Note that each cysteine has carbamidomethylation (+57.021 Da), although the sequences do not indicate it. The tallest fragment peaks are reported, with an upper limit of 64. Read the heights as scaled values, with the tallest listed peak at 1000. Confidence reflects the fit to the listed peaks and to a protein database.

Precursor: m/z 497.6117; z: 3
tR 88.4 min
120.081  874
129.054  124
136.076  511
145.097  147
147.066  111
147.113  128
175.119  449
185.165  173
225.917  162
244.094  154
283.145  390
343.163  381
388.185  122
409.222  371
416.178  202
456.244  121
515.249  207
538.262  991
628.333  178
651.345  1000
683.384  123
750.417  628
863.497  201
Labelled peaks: 136.076: imm Y, 145.097: a2, 175.119: y1, 244.094: int. NE, 343.163: int. NEV, 388.185: a4, 409.222: y3, 416.178: b4, 456.244: int. NEVI, 515.249: b5, 538.262: y4, 628.333: b6, 651.345: y5, 750.417: y6, 863.497: y7
Best match: TANEVIIVIEAYR, confident
Mods: none
Formula: C67H111N17O21
Calculated mass: 1489.8140 Da
Mass error: -0.5 ppm
Bonds covered: 8 of 12
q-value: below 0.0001
Species: Solanum lycopersicum
Measured neutral mass: 1489.813 Da

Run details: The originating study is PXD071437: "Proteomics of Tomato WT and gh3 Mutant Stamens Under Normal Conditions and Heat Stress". Source species: Solanum lycopersicum. Stamens ground, lysed in SDT buffer, FASP tryptic digestion, nano-UPLC coupled to Q Exactive Plus orbitrap mass spectrometer. Recorded for this sample: strain: Micro-Tom; material: stamens from 10 mm floral buds. Enzyme: trypsin.